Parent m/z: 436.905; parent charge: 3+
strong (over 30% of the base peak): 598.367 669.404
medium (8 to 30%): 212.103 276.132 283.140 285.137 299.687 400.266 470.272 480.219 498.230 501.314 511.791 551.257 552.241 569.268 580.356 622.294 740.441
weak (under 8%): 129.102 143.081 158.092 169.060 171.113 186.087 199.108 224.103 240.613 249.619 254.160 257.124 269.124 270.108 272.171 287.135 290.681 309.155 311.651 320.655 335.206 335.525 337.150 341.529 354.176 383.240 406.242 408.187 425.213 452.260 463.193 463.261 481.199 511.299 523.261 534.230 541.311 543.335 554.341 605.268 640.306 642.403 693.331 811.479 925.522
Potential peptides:
1. QGTPNAAAPTPRK, probability 99%
PTMs: none; Formula: C55H93N19O18; Theoretical neutral mass: 1307.6946 Da; Explained intensity: 81%; Bonds covered: 9 of 12; Protein: RE1-silencing transcription factor-like isoform X4 (LOC113493546, A0A7E5VGK3); Position in protein: 825-837; Order not shown by the fragments: Q1-G2, P11-K13
Assigned peaks:
mz,ion
598.367,y5
669.404,y6
299.687,y5(2+)
400.266,y3
551.257,b6-H2O
569.268,b6
212.103,internal PN
622.294,b7-H2O
552.241,b6-NH3
498.230,b5
740.441,y7
580.356,y5-H2O
283.140,internal PNA
511.791,y10(2+)
501.314,y4
480.219,b5-H2O
811.479,y8
129.102,y1-H2O
171.113,internal TP-CO
354.176,internal PNAA
335.206,y6(2+)
383.240,y3-NH3
290.681,y5-H2O(2+)
199.108,internal TP
341.529,y10(3+)
186.087,b2
270.108,b3-NH3
425.213,internal PNAAA
925.522,y9
452.260,internal PTPR
169.060,b2-NH3
693.331,b8-H2O
287.135,b3
143.081,internal AA
269.124,b3-H2O
481.199,b5-NH3
640.306,b7
257.124,internal NAA
158.092,a2
463.261,y9(2+)
406.242,y8(2+)
254.160,internal PR

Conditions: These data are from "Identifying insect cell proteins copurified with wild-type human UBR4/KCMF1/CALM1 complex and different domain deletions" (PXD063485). The sample was sourced from Trichoplusia ni. Sample conditions: strain: High Five cells; material: purified recombinant human UBR4/KCMF1/CALM1 complex with copurified insect proteins; extract: HisTrap affinity and size-exclusion purification. enzyme=trypsin. These are HCD spectra acquired on Orbitrap Exploris 480.